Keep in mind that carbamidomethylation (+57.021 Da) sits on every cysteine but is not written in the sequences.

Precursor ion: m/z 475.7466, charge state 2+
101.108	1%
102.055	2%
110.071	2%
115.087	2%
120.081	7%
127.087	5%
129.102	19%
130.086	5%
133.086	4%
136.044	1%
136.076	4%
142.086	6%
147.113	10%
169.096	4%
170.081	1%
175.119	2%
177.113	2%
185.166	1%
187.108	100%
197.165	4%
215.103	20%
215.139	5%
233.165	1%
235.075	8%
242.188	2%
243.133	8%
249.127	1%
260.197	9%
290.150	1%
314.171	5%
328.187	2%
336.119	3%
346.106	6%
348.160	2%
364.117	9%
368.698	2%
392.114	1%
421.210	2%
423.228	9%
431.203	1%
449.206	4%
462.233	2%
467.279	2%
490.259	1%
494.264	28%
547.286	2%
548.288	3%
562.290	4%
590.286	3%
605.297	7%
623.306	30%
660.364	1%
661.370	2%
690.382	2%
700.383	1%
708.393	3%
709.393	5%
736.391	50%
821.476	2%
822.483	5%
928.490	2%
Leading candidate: DVLEAM[Dioxidation]IK (90%)
Elemental formula: C40H71N9O15S | Mass error: -0.4 ppm | Intensity explained: 77% | Cleavages seen: 6 of 7 | Protein match: Probable 2-methylcitrate dehydratase (PDH1, Q12428) | Protein's organism: Saccharomyces cerevisiae | Neutral mass: 949.479 Da | Residues the ladder does not order: D1-V2
Annotation: 147.113 (y1+) | 260.197 (y2+) | 423.228 (y3+) | 494.264 (y4+) | 623.306 (y5+) | 736.391 (y6+) | 368.698 (y6++) | 215.103 (b2+) | 328.187 (b3+) | 129.102 (y1-H2O+) | 130.086 (y1-NH3+) | 242.188 (y2-H2O+) | 605.297 (y5-H2O+) | 187.108 (a2+) | 215.139 (internal LE-CO) | 235.075 (internal AM[Dioxidation]) | 243.133 (internal LE) | 314.171 (internal LEA) | 346.106 (internal EAM[Dioxidation]-H2O) | 348.160 (internal AM[Dioxidation]I) | 364.117 (internal EAM[Dioxidation]) | 101.108 (imm K) | 102.055 (imm E)

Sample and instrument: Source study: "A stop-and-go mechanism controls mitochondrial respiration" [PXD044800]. Sample: Saccharomyces cerevisiae. The peptides result from digestion with trypsin. The peptides were measured on Orbitrap Exploris 480.